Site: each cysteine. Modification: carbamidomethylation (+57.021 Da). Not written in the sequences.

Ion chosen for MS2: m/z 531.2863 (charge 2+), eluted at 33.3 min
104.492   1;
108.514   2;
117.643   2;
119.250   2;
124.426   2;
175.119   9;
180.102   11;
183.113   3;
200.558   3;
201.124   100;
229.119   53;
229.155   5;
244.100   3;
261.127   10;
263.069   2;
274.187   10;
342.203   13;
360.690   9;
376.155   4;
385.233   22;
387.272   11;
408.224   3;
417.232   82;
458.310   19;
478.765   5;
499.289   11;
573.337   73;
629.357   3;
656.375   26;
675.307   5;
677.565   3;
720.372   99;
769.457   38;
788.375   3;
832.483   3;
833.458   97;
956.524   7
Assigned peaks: {"y1": 175.12, "y2": 274.19, "y3": 387.27, "y4": 458.31, "y5": 573.34, "y6": 720.37, "y6(2+)": 360.69, "y7": 833.46, "y7(2+)": 417.23, "b2": 229.12, "b3": 342.20, "b6": 675.31, "y6-CH4SO": 656.38, "y7-CH4SO": 769.46, "y7-CH4SO(2+)": 385.23, "y7-H2O(2+)": 408.22, "a2": 201.12, "precursor-CH4SO(2+)": 499.29, "int LM(+15.99)": 261.13, "int M(+15.99)D": 263.07, "int LM(+15.99)D": 376.16}
Best hit: DILM(+15.99)DAIVR 99%
Calculated mass: 1060.5587 Da
Backbone bonds with an ion: 7 of 8
From protein: Putative nitroreductase (FEAC_26080, A0A0D8FQU7)
Residues: 99-107
Organism: Ferrimicrobium acidiphilum
Measured neutral mass: 1060.558 Da

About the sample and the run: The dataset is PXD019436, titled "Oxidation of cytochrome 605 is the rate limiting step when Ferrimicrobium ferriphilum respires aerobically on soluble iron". Sample organism: Ferrimicrobium acidiphilum DSM 19497. The sample: strain: DSM 19497; material: cells. Enzyme used for proteolysis: trypsin. Fragment spectra were generated by HCD and measured on Orbitrap Fusion.